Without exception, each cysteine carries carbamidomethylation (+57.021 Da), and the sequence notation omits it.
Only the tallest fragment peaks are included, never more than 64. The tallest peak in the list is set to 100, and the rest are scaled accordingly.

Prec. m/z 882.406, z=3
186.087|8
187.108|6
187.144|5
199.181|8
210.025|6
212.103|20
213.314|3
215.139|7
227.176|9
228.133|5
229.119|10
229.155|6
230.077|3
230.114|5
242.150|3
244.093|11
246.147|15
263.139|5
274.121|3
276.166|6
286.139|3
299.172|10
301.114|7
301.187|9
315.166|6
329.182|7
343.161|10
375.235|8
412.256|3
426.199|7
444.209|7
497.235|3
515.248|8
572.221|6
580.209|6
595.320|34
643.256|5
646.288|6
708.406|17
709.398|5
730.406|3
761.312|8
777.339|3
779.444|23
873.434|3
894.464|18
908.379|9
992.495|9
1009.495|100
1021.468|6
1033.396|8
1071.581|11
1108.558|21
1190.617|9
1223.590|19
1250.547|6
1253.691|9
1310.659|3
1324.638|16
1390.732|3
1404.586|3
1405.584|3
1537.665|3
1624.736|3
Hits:
1) ASAVDAMDFINDATDVN(+0.98)DALGYVTR - confident, 99%
Mods: deamidation on N17; Calculated monoisotopic mass: 2644.1963 Da; Explained intensity: 67%; Cleavages seen: 19 of 24; Observed mass: 2644.196 Da
Peak assignments:
mz,ion
212.103,b3-H2O
228.133,internal IN
230.077,internal ND
230.114,b3
242.150,internal ALG
263.139,internal YV
276.166,y2
286.139,internal AVD
301.114,internal NDA
301.187,a4
329.182,b4
343.161,internal IND
375.235,y3
426.199,b5-H2O
444.209,b5
497.235,b6-H2O
515.248,b6
595.320,y5
646.288,b7
708.406,y6
761.312,b8
779.444,y7
894.464,y8
908.379,b9
1009.495,y9
1021.468,b10
1108.558,y10
1223.590,y11
1250.547,b12
1324.638,y12
1405.584,b14-NH3
1537.665,b15
1624.736,y15

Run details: organism=Homo sapiens. Sample conditions: material: lung tissue; clinical group: lung adenocarcinoma tumor; method: nanoLC-MS/MS, Q Exactive Plus, data-dependent, label-free. Fragmentation method: HCD.